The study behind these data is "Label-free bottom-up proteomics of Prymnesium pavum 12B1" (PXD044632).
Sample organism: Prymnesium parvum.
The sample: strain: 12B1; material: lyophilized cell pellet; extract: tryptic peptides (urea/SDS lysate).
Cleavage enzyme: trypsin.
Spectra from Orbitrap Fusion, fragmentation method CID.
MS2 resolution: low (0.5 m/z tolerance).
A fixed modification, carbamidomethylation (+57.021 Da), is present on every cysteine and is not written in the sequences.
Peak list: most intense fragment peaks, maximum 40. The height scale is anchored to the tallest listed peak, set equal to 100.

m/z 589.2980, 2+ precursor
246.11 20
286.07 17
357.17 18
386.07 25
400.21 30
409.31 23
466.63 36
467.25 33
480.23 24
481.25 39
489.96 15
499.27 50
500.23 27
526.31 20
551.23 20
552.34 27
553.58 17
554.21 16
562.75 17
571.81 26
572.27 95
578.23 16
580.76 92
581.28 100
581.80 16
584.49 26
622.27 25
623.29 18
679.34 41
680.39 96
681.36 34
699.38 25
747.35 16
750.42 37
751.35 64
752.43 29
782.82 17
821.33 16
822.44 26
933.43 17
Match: LGDAAAGAAAYAR (very high, 99%)
Molecular formula: C50H80N16O17 | Monoisotopic mass: 1176.5887 Da | Precursor error: -6.2 ppm | Explained intensity: 49% | Backbone bonds with an ion: 9 of 12 | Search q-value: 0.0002 | Protein: Uncharacterized protein (AB1Y20_004117, A0AB34J6Y7) | Location: 74-86
Ions assigned:
246.11	y2
286.07	b3
357.17	b4
400.21	a5
409.31	y3
480.23	y4
481.25	b6-H2O
499.27	b6
551.23	y5
580.76	parent-H2O++
581.28	parent-NH3++
622.27	y6
679.34	y7
750.42	y8
751.35	b10-H2O
752.43	b10-H2O M+1
821.33	y9